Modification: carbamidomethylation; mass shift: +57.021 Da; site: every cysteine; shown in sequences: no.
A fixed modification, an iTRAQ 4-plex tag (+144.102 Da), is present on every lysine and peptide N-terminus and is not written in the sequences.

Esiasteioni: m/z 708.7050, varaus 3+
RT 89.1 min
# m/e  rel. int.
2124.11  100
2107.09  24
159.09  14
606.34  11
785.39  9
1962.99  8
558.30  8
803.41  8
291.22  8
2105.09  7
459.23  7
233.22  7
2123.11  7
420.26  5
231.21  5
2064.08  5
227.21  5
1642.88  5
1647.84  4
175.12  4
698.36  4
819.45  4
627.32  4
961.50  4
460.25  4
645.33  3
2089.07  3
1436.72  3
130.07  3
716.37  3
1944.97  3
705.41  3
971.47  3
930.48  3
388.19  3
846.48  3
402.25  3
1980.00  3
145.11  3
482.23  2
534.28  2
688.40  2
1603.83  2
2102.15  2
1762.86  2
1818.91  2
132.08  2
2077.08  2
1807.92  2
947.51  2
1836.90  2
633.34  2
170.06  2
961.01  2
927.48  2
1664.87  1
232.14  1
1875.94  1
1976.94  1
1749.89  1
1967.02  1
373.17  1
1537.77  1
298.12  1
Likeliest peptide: SIDAASLNNLRDELASIR, carrying a sodium ion in place of a proton (+21.982 Da) at an undetermined site (confidence 0.35); else none of these (confidence 0.65)
Precursor neutral mass: 2123.093 Da
Matched peaks: whole tag 145.11, y1 175.12, b1 232.14, y6 688.40, b12 1436.72, y15-NH3 1647.84, y15 1664.87, b15 1749.89, y16-NH3 1762.86, b16-H2O 1818.91, b16 1836.90, y17-NH3 1875.94, precursor 2124.11

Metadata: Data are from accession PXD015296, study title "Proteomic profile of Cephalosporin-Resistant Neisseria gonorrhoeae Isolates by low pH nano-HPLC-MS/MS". Sampled organism(s): Neisseria gonorrhoeae. Sample details: material: cells; medium: GC agar; time: 20 h growth; extract: whole-cell lysate, tryptic peptides; itraq channels: reference strain ATCC 49226 (114) and three cephalosporin-resistant clinical isolates (115, 116, 117). Proteins were digested with trypsin. Acquired on Q Exactive.